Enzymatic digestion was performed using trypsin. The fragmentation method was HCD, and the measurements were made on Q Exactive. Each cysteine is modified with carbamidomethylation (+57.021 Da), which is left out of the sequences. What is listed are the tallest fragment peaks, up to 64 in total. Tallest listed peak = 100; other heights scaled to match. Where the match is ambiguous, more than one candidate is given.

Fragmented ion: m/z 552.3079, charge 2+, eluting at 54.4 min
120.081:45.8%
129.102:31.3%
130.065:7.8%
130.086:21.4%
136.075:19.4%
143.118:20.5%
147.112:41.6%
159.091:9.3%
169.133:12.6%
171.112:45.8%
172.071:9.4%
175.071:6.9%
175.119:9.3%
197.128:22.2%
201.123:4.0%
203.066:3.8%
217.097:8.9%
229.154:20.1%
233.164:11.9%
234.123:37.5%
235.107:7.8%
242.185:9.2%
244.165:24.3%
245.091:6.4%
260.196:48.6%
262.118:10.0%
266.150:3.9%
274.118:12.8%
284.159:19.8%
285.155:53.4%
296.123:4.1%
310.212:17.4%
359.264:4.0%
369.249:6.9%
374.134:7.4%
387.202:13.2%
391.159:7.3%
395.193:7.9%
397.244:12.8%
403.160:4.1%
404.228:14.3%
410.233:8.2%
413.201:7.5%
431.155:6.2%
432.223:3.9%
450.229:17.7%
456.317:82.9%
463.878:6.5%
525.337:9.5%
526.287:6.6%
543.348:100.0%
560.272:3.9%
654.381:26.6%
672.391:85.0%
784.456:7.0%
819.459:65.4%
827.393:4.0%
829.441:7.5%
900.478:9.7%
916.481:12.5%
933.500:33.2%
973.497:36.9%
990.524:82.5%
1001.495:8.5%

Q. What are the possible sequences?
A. LGNFESPVLK [near certain, 99%]

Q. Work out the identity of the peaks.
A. 120.081 = immonium F; 129.102 = y1-H2O; 130.086 = y1-NH3; 143.118 = a2; 147.112 = y1; 169.133 = internal-PV-CO; 171.112 = b2; 172.071 = internal-GN; 197.128 = internal-PV; 234.123 = internal-NF-CO; 242.185 = y2-H2O; 260.196 = y2; 262.118 = internal-NF; 266.150 = internal-SPV-H2O; 284.159 = internal-SPV; 285.155 = b3; 310.212 = internal-PVL; 359.264 = y3; 391.159 = internal-NFE; 397.244 = internal-SPVL; 404.228 = a4; 410.233 = y7++; 413.201 = internal-ESPV; 432.223 = b4; 456.317 = y4; 525.337 = y5-H2O; 543.348 = y5; 654.381 = y6-H2O; 672.391 = y6; 819.459 = y7; 827.393 = b8-NH3; 916.481 = y8-NH3; 933.500 = y8; 973.497 = y9-NH3; 990.524 = y9

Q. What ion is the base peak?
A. The peak at m/z 543.348 is assigned to y5, which represents the last 5 residues (SPVLK), charge 1+.

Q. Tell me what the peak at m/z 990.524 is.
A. That peak, m/z 990.524, is y9: the last 9 residues (GNFESPVLK), charge 1+.

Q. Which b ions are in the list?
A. b2, b3 and b4.